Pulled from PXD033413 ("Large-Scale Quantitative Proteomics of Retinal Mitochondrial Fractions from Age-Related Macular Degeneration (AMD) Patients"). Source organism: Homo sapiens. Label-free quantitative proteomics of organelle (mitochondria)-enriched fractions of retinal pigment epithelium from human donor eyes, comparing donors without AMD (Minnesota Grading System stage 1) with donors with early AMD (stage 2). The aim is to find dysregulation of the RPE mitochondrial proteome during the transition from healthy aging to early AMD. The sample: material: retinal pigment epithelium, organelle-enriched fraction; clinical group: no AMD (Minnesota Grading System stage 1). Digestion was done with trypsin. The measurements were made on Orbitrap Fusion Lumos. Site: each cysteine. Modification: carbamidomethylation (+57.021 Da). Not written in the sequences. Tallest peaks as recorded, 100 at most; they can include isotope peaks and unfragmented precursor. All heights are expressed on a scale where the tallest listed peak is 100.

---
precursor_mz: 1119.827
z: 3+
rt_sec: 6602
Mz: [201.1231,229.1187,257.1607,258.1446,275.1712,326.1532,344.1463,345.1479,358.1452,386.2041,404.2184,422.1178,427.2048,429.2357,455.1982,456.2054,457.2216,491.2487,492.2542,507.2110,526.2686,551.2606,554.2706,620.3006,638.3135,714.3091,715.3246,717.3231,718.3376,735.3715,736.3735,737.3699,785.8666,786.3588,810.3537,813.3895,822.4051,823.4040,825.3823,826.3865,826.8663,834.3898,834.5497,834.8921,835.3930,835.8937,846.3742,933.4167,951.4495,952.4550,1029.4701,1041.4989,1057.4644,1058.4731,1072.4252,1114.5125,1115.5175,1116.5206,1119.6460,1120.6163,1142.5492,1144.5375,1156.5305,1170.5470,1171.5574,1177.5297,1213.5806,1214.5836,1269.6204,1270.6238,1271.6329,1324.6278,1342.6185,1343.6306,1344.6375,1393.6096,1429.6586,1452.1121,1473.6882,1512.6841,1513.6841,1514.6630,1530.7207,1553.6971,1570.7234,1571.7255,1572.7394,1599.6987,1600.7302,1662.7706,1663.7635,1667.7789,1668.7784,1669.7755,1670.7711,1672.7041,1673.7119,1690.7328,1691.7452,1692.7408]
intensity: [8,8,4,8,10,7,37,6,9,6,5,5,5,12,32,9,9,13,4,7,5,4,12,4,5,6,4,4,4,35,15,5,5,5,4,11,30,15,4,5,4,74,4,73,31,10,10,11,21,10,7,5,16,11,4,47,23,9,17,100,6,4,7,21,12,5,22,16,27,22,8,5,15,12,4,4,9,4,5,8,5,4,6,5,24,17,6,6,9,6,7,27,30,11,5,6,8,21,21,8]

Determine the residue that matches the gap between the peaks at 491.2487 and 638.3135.
Taking the difference yields 147.0648, in agreement with phenylalanine (F), residue mass 147.0684.

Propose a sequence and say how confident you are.
IDDIYGDQHLVCTCPPMEVYESPFSEQK
Est. probability: 0.99

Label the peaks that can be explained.
y(14)^2 at 834.39, y(14)^2+i at 834.89, y(9) at 1114.51, b(3) at 344.15, y(6) at 735.37, PPME internal at 455.20, y(14)^2+2i at 835.39, y(7) at 822.41, y(14)+i at 1668.78, b(11) at 1269.62, y(14) at 1667.78, y(13) at 1570.72, y(9)+i at 1115.52, b(11)+i at 1270.62, y(10) at 1213.58, b(14) at 1690.73, b(14)+i at 1691.75, b(10) at 1170.55, y(8) at 951.45, y(13)+i at 1571.73, y(10)+i at 1214.58, b(9) at 1057.46, y(6)+i at 736.37, y(7)+i at 823.40, y(11) at 1342.62, y(4) at 491.25, y(11)+i at 1343.63, b(10)+i at 1171.56, PPMEV internal at 554.27, b(9)+i at 1058.47, y(14)+2i at 1669.78, y(14)^2+3i at 835.89, y(8)+i at 952.46, y(2) at 275.17, PPME internal+i at 456.21, PME internal at 358.15, y(9)+2i at 1116.52, b(12) at 1429.66, b(14)+2i at 1692.74, b(11)+2i at 1271.63, b(13)-H2O at 1512.68, a(2) at 201.12, b(2) at 229.12, y(2)-NH3 at 258.14, b(14)-NH3 at 1673.71, a(9) at 1029.47, DDIY internal at 507.21, PPM internal at 326.15, b(3)+i at 345.15, b(14)-H2O at 1672.70, b(13) at 1530.72, a(10) at 1142.55, y(3)-H2O at 386.20, y(13)+2i at 1572.74, y(14)+3i at 1670.77, y(13)^2 at 785.87, y(13)-NH3 at 1553.70, b(13)-H2O+i at 1513.68, y(12) at 1473.69, y(5) at 638.31, y(3) at 404.22, CTC internal at 422.12, y(11)-H2O at 1324.63, y(4)+i at 492.25, b(12)^2 at 715.32, y(11)+2i at 1344.64, y(14)-H2O^2 at 825.38, y(6)-NH3 at 718.34, y(2)-H2O at 257.16, b(5) at 620.30